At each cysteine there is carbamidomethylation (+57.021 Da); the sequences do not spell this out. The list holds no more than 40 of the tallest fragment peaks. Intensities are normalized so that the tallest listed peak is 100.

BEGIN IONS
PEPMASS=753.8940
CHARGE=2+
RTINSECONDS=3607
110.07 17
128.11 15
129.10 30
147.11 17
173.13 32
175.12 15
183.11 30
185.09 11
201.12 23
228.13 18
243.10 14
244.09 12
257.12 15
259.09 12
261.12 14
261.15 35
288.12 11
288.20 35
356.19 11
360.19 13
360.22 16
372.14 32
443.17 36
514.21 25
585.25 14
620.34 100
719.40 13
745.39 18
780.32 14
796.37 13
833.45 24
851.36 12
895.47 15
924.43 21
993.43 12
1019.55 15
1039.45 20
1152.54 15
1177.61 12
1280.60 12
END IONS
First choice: VTEGTSVNVPYVNK
Confidence in the match: 99%
PTMs: none | Chemical formula: C66H107N17O23 | Precursor error: +0.6 ppm | Explained intensity: 47% | Backbone bonds with an ion: 9 of 13 | Observed mass: 1505.773 Da | Order not shown by the fragments: V1-T2, G4-T5, S6-V7, P10-Y11
Peak assignments: 129.10 (y1-H2O); 147.11 (y1); 173.13 (a2); 183.11 (b2-H2O); 201.12 (b2); 261.12 (PY internal); 261.15 (y2); 288.12 (TEG internal); 360.19 (VPY internal); 360.22 (y3); 620.34 (y5); 719.40 (y6); 833.45 (y7); 1019.55 (y9); 1177.61 (y11)

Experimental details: Sample from Sparus aurata. Sample conditions: material: skin mucus; treatment: hypoxia. Proteolytic enzyme: trypsin. The measurements were made on Q Exactive.